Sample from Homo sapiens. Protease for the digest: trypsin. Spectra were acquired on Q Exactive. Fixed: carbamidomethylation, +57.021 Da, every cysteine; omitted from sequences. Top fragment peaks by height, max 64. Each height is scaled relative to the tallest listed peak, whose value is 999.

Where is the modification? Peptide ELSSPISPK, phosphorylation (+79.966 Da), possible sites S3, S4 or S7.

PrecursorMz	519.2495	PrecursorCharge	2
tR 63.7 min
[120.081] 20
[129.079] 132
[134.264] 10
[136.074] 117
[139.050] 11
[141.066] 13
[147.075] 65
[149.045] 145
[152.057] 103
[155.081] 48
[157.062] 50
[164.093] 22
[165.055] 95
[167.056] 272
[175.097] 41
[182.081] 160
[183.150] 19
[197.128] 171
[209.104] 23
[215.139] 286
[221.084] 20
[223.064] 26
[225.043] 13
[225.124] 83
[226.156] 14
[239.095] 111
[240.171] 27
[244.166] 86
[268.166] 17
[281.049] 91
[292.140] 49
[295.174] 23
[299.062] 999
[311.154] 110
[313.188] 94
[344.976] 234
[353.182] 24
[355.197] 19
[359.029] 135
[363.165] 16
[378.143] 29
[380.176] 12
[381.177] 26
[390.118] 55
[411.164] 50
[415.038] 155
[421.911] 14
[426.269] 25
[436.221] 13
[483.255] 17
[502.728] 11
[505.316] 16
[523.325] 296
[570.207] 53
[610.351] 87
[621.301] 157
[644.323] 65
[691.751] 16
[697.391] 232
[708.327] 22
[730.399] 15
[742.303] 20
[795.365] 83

The modification sits at S7, so the peptide is ELSSPIS(+79.97)PK. Modification at S7 explains y5++ at 311.154, y3 at 411.164 and y5 at 621.301; modification at S4 does not. Ion(s) y5++ at 311.154, y3 at 411.164 and y5 at 621.301: match for S7, no match for S3.

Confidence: 99%
Assignments: 244.166 (y2), 411.164 (y3), 621.301 (y5), 311.154 (y5++), 708.327 (y6), 795.365 (y7), 226.156 (y2-H2O), 313.188 (y3-H3PO4), 426.269 (y4-H3PO4), 523.325 (y5-H3PO4), 610.351 (y6-H3PO4), 697.391 (y7-H3PO4), 225.124 (b2-H2O), 215.139 (a2), 378.143 (int. PIS(+79.97))